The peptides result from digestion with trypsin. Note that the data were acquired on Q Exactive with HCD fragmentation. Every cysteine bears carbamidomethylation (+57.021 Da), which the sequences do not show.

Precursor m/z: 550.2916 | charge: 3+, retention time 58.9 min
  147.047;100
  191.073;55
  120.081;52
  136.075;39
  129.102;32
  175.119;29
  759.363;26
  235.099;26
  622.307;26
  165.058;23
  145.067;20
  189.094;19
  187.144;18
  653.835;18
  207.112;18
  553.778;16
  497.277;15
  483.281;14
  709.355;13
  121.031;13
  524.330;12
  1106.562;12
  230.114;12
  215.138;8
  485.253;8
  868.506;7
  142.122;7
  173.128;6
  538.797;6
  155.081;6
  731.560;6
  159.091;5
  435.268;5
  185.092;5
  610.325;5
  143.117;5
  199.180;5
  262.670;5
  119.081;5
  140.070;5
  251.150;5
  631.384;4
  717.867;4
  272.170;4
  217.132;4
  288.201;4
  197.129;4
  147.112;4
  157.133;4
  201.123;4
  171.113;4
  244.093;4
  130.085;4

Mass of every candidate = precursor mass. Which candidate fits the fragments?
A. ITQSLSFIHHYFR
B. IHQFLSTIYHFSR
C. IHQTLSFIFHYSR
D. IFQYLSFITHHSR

A, sequence ITQSLSFIHHYFR.

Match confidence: 99%
Assigned peaks:
mz,ion
120.081,Imm-F
136.075,Imm-Y
175.119,y1
187.144,a2
197.129,b2-H2O
215.138,b2
485.253,y3
553.778,y8++
610.325,y9++
622.307,y4
653.835,y10++
709.355,y11-NH3++
717.867,y11++
759.363,y5
1106.562,y8